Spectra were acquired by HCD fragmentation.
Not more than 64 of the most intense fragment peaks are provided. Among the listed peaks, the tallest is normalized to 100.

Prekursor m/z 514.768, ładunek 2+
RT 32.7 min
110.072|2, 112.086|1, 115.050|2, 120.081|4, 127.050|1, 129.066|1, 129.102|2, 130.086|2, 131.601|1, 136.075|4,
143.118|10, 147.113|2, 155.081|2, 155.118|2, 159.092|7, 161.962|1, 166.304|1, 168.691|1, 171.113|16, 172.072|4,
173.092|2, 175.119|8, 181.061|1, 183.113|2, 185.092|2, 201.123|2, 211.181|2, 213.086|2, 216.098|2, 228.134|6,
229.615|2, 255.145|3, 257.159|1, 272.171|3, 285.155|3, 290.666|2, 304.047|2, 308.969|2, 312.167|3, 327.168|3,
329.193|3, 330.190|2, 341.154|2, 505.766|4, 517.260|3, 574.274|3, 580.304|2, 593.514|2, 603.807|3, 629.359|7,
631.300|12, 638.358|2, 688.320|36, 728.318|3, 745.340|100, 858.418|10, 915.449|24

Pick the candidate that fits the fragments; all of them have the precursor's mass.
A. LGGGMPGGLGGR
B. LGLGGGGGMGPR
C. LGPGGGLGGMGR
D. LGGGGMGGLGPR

Select B (LGLGGGGGMGPR). Ion matches (b and y): 6 for A, 11 for B, 4 for C and 8 for D.

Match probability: 99%
What each peak is: {"y1+": 175.119, "y2+": 272.171, "y3+": 329.193, "y5+": 517.260, "y6+": 574.274, "y7+": 631.300, "y8+": 688.320, "y9+": 745.340, "y10+": 858.418, "y11+": 915.449, "b2+": 171.113, "y2-NH3+": 255.145, "y3-NH3+": 312.167, "y9-NH3+": 728.318, "a2+": 143.118, "prec-H2O++": 505.766, "internal-GG": 115.050, "internal-GP": 155.081, "internal-GGG": 172.072, "internal-GLG": 228.134, "internal-GLGG": 285.155, "imm. R-NH3": 112.086}